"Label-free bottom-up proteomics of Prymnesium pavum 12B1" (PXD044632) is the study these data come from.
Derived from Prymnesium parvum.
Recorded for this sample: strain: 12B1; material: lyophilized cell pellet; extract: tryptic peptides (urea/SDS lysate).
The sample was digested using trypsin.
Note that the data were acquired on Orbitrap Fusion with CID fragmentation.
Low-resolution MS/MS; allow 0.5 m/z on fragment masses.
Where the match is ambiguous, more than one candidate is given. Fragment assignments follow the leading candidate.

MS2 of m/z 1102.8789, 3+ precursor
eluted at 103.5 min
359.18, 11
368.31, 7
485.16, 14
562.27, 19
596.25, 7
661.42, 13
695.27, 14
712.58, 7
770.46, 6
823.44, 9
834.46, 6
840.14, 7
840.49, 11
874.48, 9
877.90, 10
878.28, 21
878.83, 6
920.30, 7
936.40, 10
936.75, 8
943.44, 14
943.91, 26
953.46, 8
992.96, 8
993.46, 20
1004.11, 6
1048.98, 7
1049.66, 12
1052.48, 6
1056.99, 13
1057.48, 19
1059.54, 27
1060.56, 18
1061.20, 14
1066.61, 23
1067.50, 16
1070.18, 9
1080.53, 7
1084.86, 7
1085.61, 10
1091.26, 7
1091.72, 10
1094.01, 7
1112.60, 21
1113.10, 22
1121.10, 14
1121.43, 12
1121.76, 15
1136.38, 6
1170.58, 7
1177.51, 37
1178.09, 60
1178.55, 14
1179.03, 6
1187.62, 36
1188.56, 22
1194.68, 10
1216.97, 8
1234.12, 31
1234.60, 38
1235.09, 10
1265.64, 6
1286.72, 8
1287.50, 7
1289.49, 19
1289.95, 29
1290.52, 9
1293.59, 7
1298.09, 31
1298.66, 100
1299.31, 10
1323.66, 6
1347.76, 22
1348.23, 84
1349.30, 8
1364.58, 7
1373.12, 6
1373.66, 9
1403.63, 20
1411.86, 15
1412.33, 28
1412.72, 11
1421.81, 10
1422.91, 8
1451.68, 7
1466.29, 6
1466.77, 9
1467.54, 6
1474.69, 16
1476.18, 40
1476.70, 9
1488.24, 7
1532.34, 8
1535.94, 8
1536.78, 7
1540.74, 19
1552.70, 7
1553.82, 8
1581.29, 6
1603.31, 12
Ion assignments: 562.27: y5; 661.42: y6; 874.48: y8; 1059.54: y10; 1187.62: y12; 1286.72: y13; 834.46: y16++; 878.28: y17++; 943.91: y18++; 993.46: y19++; 1057.48: y20++; 1121.10: y21++; 1177.51: y22++; 1234.60: y23++; 1298.09: y24++; 1347.76: y25++; 1411.86: y26++; 1476.18: y27++; 1540.74: y28++; 485.16: b4; 840.49: b7; 1066.61: b9; 1194.68: b10; 1421.81: b12; 1552.70: b13; 1216.97: b22++; 1323.66: b24++; 1373.66: b25++; 1170.58: y12-NH3; 596.25: b5-NH3; 695.27: b6-NH3; 936.40: b8-NH3; 1049.66: b9-NH3; 823.44: b7-NH3 or y23+++; 1067.50: b9 M+1; 1188.56: y12 M+1; 1422.91: b12 M+1; 1553.82: b13 M+1
Rank 1: LNEQQVQLLQQVMSEHDVGAGQNVVTQGEK
How sure: 99%
Calculated monoisotopic mass: 3305.6310 Da; Mass error: -4.9 ppm; Intensity explained: 42%; Bonds covered: 19 of 29; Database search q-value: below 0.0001; Protein match: cGMP-dependent protein kinase (AB1Y20_003883, A0AB34J666); Location: 338-367; Protein's organism: Prymnesium parvum; Precursor neutral mass: 3305.615 Da; Order taken from the database: L1-N2, E15-D17, G19-A20, G21-Q22, N23-V24, T26-K30